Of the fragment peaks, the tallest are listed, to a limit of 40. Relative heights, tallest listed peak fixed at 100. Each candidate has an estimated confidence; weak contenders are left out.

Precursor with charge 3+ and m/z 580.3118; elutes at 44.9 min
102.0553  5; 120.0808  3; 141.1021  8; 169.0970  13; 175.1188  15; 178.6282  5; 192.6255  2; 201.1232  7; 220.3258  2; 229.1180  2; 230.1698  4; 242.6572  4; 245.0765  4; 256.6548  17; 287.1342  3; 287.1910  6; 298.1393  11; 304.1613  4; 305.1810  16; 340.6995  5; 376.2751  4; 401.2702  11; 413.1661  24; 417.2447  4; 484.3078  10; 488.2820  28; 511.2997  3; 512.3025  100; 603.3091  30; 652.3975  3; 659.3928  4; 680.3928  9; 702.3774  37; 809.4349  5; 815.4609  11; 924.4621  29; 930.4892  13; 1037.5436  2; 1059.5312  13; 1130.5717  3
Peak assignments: 512.3025 is b3, 702.3774 is y6, 603.3091 is y5, 924.4621 is b7, 488.2820 is y4, 413.1661 is int. PAED, 175.1188 is y1, 930.4892 is y8, 1059.5312 is y9, 169.0970 is int. PA, 298.1393 is int. PAE, 815.4609 is y7, 484.3078 is a3, 680.3928 is b5, 141.1021 is int. PA-CO, 201.1232 is int. DI-CO, 287.1910 is b1, 102.0553 is imm. E, 809.4349 is b6, 417.2447 is y3, 230.1698 is intact tag, 304.1613 is y2, 245.0765 is int. ED, 287.1342 is y2-NH3, 652.3975 is a5, 1130.5717 is y10, 1037.5436 is b8, 229.1180 is int. DI
Best match: (tmt)-GPQPAEDIVDALER
Reliability: 99%
Modified residues: a TMT 6/10/11-plex tag on the N-terminus
Chemical formula: C72[13C]4H124N19[15N]O26
Matched intensity: 84%
Bond coverage: 12 of 13
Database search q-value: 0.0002
Protein: ATP-dependent 6-phosphofructokinase (DQK91_12980, A0A6P1ZFX2)

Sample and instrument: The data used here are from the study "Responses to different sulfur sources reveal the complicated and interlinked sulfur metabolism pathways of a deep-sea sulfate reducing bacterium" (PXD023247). organism=Oceanidesulfovibrio marinus. Sample conditions: run type: fraction series; strain: CS1; material: cells. Cleaved with trypsin. Recorded with HCD fragmentation (instrument: Q Exactive Plus).